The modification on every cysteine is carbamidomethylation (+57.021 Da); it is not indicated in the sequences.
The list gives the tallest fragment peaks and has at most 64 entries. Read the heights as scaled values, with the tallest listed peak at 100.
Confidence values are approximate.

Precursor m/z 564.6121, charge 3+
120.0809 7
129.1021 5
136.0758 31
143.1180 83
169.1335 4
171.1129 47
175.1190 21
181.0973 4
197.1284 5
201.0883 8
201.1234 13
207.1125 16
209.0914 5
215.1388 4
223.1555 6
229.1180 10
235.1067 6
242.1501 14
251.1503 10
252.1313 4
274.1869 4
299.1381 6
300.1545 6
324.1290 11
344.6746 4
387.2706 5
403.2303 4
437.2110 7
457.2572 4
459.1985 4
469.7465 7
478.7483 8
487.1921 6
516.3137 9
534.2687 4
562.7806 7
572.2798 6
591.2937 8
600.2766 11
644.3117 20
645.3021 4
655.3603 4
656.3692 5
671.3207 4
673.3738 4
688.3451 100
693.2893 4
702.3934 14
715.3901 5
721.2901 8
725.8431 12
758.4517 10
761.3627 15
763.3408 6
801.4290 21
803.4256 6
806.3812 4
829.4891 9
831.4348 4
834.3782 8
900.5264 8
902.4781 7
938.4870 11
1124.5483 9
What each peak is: 175.1190 (y1); 403.2303 (y3); 534.2687 (y4); 591.2937 (y5); 688.3451 (y6); 344.6746 (y6(2+)); 801.4290 (y7); 938.4870 (y8); 469.7465 (y8(2+)); 1124.5483 (y10); 562.7806 (y10(2+)); 644.3117 (y11(2+)); 725.8431 (y12(2+)); 761.3627 (y13(2+)); 171.1129 (b2); 242.1501 (b3); 645.3021 (b12(2+)); 671.3207 (y6-NH3); 143.1180 (a2); 201.1234 (int(VE-CO)); 207.1125 (int(AY-CO)); 223.1555 (int(HL-CO)); 229.1180 (int(VE)); 235.1067 (int(AY)); 251.1503 (int(HL)); 324.1290 (int(GEH)); 437.2110 (int(GEHL)); 487.1921 (int(YGEH)); 136.0758 (imm Y)
Sequences that fit: {"GLAYYGEHLPGMVER": "firm"}
Mass error: +0.4 ppm; Bonds covered: 11 of 14; Organism: Frankia alni; Measured neutral mass: 1690.814 Da

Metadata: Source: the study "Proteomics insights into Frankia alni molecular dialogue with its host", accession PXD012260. The sample material stems from Frankia alni ACN14a. Sample details: strain: ACN14a. Digestion: trypsin. Recorded on Q Exactive.